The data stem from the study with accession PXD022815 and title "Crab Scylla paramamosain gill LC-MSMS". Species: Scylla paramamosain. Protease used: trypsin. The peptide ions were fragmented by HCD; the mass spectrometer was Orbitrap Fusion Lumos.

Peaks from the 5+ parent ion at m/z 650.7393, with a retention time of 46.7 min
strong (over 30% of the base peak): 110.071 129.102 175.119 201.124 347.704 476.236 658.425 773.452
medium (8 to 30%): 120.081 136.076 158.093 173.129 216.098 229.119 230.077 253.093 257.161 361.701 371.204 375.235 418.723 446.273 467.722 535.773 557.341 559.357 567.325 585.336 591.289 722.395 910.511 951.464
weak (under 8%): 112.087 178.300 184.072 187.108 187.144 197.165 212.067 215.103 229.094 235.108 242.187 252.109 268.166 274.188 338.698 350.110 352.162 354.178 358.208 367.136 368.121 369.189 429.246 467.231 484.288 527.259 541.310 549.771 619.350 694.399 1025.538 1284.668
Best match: VDRLTHNDFTLKIDITNNNDHDVLATVR 99%
Mods: none; Error: +1.9 ppm; Bonds covered: 17 of 27; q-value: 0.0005; Neutral mass: 3248.660 Da; Residues whose order the peaks leave open: V1-D2, T10-N19
Assigned peaks:
110.071  immonium H
476.236  b8++
175.119  y1
658.425  y6
773.452  y7
201.124  int(TV)
559.357  y5
446.273  y4
120.081  immonium F
910.511  y8
585.336  b5
591.289  b10-H2O++
371.204  b3
418.723  b7++
253.093  int(DH)
951.464  b8
722.395  b6
361.701  b6++
557.341  a5
375.235  y3
467.722  b8-NH3++
173.129  int(TV-CO)
229.119  int(ID)
257.161  y2-NH3
567.325  b5-H2O
158.093  y1-NH3
230.077  int(ND)
216.098  int(TN)
549.771  b9++
367.136  int(HND)
215.103  b2
368.121  int(DHD)
694.399  a6
252.109  int(HN)
274.188  y2
242.187  int(LK)
358.208  y3-NH3
484.288  b4
1025.538  y9
229.094  int(NN)
354.178  b3-NH3
467.231  b8-H2O++
187.108  a2
352.162  int(HDV)
112.087  immonium R-NH3
429.246  y4-NH3